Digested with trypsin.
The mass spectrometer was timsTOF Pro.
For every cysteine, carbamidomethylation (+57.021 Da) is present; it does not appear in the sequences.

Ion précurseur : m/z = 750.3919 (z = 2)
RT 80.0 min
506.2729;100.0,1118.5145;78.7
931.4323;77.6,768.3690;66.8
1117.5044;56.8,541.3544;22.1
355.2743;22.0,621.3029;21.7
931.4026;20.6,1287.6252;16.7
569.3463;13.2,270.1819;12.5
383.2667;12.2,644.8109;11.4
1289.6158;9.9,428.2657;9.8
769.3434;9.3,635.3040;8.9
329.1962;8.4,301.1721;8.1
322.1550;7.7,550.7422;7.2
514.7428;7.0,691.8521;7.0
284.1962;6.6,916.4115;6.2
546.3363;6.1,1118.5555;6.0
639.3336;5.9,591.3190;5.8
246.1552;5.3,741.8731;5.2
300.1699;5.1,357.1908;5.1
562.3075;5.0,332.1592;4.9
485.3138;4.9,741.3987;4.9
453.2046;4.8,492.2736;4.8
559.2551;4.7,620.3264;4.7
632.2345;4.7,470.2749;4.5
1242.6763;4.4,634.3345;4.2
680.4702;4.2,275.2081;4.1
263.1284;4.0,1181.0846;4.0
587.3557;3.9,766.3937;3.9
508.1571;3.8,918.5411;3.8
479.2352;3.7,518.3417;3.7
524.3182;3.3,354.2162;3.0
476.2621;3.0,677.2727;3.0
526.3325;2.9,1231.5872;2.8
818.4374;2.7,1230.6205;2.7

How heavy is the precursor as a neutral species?
Multiplying (m/z − 1.00728) by 2 gives a neutral mass of 1498.769 Da.

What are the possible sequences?
VIGLWYFDPYAR
Match confidence: almost certain
Not ruled out: n/a

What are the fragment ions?
mz,ion
246.1552,y2
270.1819,b3
284.1962,int IGL
300.1699,int LW
332.1592,int PYA
357.1908,int GLW
383.2667,b4
470.2749,int IGLW
506.2729,y4
541.3544,a5
550.7422,y8-NH3++
559.2551,y8++
569.3463,b5
621.3029,y5
635.3040,y10-H2O++
691.8521,y11-H2O++
741.8731,precursor-NH3++
768.3690,y6
931.4323,y7
1117.5044,y8
1118.5145,y8 isotope
1287.6252,y10

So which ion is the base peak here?
What appears at m/z 506.2729 is y4, namely the last 4 residues (PYAR), charge 1+.

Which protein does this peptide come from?
Peptidyl-dipeptidase Dcp Metallo peptidase. MEROPS family M03A (SAMN05444388_101320, A0A1M5GA07), residues 412 to 423.

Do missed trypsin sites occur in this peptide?
No missed sites.

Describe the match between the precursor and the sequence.
Referenced to the computed m/z of 750.3877, the error is +5.6 ppm.